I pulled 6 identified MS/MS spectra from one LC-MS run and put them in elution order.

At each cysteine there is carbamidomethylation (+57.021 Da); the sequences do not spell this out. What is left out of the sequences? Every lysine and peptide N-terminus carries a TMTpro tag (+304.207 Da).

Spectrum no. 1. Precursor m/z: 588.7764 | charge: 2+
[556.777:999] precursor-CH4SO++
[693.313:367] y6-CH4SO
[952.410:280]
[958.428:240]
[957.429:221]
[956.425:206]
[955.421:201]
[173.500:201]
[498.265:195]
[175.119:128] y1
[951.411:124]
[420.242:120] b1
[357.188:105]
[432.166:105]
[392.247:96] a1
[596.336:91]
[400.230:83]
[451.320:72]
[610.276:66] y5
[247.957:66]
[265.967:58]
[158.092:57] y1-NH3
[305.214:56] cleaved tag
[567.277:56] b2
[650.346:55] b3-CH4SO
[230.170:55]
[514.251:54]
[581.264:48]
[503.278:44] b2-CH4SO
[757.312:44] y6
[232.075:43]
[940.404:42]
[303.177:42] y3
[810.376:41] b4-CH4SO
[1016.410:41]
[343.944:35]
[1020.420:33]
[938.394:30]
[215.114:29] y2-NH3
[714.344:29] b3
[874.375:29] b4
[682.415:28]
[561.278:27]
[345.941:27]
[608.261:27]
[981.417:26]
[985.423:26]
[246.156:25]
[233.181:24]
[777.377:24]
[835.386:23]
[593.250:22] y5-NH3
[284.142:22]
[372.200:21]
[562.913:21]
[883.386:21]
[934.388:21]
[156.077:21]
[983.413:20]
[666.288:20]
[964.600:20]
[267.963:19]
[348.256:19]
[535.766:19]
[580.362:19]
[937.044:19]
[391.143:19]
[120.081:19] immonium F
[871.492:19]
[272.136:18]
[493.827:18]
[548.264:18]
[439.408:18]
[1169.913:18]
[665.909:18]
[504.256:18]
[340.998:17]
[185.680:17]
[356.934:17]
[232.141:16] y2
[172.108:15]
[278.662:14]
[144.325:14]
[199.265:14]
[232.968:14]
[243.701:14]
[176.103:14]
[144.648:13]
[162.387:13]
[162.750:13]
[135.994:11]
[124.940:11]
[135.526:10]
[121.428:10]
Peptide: DM(ox)FCAGR
Est. probability: 90%
Mass error: -0.5 ppm
Residues whose order the peaks leave open: none

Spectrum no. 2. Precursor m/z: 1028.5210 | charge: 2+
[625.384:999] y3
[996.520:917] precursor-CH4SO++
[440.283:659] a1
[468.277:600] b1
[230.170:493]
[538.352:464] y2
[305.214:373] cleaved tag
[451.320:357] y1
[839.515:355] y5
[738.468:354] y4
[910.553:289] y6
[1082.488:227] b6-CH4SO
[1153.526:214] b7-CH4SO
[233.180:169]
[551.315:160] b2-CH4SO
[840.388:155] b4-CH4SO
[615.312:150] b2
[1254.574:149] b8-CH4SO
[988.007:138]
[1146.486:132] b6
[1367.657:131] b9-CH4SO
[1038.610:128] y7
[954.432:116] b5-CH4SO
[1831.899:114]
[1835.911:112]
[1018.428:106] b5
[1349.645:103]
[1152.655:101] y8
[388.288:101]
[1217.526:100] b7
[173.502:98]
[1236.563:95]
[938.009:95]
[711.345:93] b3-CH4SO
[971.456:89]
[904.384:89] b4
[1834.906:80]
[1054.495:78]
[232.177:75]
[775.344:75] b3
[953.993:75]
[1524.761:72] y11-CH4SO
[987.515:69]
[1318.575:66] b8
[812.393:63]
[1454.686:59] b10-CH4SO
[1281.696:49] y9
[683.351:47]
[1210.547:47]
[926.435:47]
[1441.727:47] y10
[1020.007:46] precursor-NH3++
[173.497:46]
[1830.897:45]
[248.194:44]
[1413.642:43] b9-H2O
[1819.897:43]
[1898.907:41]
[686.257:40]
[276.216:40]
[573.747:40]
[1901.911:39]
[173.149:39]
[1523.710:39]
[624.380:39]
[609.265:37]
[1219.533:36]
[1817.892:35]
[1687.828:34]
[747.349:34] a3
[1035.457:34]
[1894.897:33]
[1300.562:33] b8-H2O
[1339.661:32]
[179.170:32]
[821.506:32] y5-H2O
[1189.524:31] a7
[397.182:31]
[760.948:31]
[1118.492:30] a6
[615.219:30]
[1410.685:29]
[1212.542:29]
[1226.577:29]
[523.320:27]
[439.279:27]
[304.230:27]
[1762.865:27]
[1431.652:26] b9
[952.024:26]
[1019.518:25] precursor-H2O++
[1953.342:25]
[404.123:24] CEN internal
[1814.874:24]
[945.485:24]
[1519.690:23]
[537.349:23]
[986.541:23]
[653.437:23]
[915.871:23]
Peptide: YM(ox)CENQATISSK
Est. probability: 99%
Mass error: +0.6 ppm
Residues whose order the peaks leave open: none

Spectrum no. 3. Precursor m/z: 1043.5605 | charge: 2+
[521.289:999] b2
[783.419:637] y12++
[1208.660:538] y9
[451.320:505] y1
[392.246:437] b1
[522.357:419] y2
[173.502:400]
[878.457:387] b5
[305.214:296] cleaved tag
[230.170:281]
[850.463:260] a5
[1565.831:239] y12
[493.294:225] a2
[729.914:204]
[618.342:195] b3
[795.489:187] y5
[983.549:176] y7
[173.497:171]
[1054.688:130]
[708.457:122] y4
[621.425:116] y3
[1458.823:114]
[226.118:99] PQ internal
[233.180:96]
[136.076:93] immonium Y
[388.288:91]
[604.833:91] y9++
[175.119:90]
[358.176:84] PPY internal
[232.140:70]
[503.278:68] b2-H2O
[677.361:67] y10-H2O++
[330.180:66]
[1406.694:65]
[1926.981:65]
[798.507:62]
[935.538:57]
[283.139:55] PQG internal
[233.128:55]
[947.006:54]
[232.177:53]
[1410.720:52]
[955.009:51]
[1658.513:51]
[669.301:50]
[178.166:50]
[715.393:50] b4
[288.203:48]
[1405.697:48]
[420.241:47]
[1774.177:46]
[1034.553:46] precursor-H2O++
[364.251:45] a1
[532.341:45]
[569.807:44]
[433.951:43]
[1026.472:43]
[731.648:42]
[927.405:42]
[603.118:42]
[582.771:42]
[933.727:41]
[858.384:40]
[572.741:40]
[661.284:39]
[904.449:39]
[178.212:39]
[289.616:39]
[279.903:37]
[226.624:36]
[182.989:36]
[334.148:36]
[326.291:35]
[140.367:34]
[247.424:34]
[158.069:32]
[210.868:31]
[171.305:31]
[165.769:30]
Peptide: SEPPYPQGMSSVAK
Est. probability: 99%
Mass error: +0.1 ppm
Residues whose order the peaks leave open: P6-Q7, G8-M9

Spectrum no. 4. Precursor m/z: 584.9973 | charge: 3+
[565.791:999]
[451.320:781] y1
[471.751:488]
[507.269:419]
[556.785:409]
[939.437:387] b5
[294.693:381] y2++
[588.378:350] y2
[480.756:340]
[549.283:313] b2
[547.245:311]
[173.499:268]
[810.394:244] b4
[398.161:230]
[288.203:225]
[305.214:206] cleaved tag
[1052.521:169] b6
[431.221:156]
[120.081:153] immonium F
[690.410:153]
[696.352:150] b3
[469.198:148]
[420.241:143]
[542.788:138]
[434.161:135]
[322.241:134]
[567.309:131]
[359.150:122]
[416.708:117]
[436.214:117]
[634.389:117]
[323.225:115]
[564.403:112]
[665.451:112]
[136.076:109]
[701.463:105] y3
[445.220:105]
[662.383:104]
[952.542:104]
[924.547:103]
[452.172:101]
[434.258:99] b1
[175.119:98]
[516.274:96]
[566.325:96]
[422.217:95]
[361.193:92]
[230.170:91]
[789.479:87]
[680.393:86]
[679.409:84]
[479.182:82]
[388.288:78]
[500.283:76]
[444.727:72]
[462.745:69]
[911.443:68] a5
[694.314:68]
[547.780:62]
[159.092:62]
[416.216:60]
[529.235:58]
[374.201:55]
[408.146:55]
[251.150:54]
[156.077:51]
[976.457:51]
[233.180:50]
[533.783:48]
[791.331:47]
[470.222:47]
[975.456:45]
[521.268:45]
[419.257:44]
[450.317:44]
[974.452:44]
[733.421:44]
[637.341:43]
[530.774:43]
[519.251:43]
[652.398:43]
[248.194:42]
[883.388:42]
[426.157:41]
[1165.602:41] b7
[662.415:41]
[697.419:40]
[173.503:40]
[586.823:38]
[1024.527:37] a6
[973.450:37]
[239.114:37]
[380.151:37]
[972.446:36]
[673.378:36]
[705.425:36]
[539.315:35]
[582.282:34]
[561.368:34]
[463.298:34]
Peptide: EDFNELLHK
Est. probability: 99%
Mass error: -0.1 ppm
Residues whose order the peaks leave open: none

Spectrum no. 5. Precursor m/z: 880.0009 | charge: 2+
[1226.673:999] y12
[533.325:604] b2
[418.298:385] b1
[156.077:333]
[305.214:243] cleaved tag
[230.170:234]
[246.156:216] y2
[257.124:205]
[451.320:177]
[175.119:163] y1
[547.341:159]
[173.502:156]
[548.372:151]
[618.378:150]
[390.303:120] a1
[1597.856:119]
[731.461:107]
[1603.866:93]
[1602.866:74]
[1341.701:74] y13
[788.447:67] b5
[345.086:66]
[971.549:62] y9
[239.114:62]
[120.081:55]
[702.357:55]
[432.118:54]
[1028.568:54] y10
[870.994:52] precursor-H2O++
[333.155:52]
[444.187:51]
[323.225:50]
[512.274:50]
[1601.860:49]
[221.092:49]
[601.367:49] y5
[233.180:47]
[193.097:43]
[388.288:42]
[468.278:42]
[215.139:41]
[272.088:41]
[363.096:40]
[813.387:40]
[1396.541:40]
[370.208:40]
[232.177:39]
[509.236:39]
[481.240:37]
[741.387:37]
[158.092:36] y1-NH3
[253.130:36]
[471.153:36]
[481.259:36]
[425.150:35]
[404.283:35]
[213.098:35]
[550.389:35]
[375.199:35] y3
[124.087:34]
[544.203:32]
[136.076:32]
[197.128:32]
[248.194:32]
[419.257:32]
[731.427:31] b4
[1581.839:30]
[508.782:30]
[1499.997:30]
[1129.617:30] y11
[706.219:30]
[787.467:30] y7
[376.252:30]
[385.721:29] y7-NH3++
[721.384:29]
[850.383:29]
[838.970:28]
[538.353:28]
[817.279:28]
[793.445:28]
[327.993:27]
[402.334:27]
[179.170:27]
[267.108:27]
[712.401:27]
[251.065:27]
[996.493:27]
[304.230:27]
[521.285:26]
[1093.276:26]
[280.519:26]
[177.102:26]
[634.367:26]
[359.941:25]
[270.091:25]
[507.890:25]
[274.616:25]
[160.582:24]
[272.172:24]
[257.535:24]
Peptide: LDPTGPSSVLLEAR
Est. probability: 99%
Mass error: +1.4 ppm
Residues whose order the peaks leave open: P6-S7, S8-V9

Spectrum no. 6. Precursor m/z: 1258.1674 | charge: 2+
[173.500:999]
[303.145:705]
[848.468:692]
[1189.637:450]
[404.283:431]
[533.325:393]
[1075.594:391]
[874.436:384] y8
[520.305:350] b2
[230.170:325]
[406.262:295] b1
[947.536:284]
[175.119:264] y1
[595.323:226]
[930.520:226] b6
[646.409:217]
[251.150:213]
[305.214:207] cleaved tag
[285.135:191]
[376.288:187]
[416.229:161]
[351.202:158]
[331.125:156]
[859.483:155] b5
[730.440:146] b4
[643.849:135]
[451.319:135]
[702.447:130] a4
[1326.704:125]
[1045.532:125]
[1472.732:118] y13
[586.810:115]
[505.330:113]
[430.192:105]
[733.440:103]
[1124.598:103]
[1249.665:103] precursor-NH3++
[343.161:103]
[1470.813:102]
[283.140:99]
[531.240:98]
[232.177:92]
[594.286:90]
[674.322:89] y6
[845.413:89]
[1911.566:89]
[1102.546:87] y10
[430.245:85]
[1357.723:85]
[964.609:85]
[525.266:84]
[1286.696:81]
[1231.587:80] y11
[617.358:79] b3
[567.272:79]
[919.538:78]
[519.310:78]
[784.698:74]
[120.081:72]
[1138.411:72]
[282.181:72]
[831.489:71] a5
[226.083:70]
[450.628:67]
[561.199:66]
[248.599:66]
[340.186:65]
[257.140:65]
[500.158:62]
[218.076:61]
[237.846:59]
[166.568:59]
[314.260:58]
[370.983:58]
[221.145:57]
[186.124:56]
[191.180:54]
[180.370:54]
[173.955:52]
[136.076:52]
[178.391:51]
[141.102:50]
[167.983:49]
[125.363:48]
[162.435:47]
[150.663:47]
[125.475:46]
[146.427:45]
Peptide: TNPLEAIQLELDTVNAQADR
Est. probability: 99%
Mass error: -1.9 ppm
Residues whose order the peaks leave open: Q8-L9, L11-D12, T13-V14, N15-D19

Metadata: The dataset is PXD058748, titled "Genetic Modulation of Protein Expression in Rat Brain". Species: Rattus norvegicus. The sample: material: whole brain. The digesting enzyme was trypsin. Precursors were fragmented using HCD; instrument: Orbitrap Fusion.